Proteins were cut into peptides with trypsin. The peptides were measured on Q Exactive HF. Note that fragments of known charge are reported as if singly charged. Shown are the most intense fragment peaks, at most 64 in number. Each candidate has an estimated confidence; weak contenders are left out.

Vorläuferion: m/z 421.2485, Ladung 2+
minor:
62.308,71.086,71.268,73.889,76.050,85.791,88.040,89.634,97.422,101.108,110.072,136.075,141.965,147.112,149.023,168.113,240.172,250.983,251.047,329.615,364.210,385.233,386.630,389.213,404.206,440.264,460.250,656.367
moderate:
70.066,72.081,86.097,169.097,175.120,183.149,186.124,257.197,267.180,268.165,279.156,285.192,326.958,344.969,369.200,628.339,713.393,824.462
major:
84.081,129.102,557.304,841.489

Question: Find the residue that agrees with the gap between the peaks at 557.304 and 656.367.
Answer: It works out to 99.063, which fits valine (V) (residue mass 99.068).

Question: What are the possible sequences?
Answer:
* KGVPAVDR, 99%

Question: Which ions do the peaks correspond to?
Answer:
p: 841.489
y5: 557.304
Imm-K-NH3: 84.081
b3: 285.192
b2: 186.124
y7: 713.393
y1: 175.120
b2-NH3: 169.097
y5(2+): 279.156
Imm-V: 72.081
b3-NH3: 268.165
a3: 257.197
b3-H2O: 267.180
Imm-P: 70.066
a1: 101.108
Imm-D: 88.040
y4: 460.250
y6: 656.367
y3: 389.213
b2-H2O: 168.113